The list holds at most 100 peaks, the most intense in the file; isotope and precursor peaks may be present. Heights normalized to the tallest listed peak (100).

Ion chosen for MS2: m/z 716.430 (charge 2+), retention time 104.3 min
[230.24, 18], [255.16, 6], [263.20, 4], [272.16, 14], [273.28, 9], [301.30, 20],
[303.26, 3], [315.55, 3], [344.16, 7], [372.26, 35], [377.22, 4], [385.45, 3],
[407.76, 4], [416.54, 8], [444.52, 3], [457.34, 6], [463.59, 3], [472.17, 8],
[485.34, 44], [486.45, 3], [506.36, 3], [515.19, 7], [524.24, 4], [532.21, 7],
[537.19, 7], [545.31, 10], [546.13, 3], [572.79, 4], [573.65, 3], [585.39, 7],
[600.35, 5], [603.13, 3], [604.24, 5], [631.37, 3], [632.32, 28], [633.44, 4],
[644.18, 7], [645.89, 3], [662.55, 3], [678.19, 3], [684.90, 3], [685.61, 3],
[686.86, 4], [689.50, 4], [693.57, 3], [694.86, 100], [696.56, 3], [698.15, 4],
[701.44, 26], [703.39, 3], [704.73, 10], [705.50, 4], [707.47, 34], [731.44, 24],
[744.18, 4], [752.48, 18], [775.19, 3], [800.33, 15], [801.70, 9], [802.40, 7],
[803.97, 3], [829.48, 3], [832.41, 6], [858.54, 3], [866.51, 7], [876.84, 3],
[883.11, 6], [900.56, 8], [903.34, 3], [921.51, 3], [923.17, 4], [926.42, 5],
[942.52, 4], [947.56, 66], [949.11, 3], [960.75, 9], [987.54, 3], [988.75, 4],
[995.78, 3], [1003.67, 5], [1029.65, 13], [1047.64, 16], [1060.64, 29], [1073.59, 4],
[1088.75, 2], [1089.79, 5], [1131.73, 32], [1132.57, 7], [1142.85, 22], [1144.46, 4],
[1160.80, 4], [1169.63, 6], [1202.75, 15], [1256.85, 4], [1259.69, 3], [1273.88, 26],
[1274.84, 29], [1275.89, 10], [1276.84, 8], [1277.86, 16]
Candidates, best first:
* [+229.1629]-AAIFVTQSIPR: confident
PTMs: a TMT 6/10/11-plex tag on the N-terminus; Molecular formula: C63[13C]4H111N16[15N]O17; Matched intensity: 43%; Bonds covered: 8 of 10; Source protein: Palmitoyltransferase (PAPYR_3631, A0ABQ8UM32); Protein's organism: Paratrimastix pyriformis; Residues the ladder does not order: Q7-S8, P10-R11
Labelled peaks:
255.16: y2-NH3+
272.16: y2+
301.30: b1+
372.26: b2+
457.34: a3+
485.34: b3+
486.45: b3+ isotope
600.35: y5+
632.32: b4+
633.44: b4+ isotope
701.44: y6+
707.47: p-H2O++
731.44: b5+
800.33: y7+
942.52: b7-H2O+
947.56: y8+
1029.65: b8-H2O+
1047.64: b8+
1060.64: y9+
1131.73: y10+
1132.57: y10+ isotope
1160.80: b9+

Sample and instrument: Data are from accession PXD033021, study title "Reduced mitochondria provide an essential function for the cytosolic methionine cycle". The sample derives from Paratrimastix pyriformis. Conditions of this sample: material: cells; tmt channels: differential centrifugation subcellular fractions (LOPIT). Digestion protease: trypsin. Spectra from Orbitrap Fusion, fragmentation method CID. Fragments were measured at unit resolution, so match them within 0.5 m/z.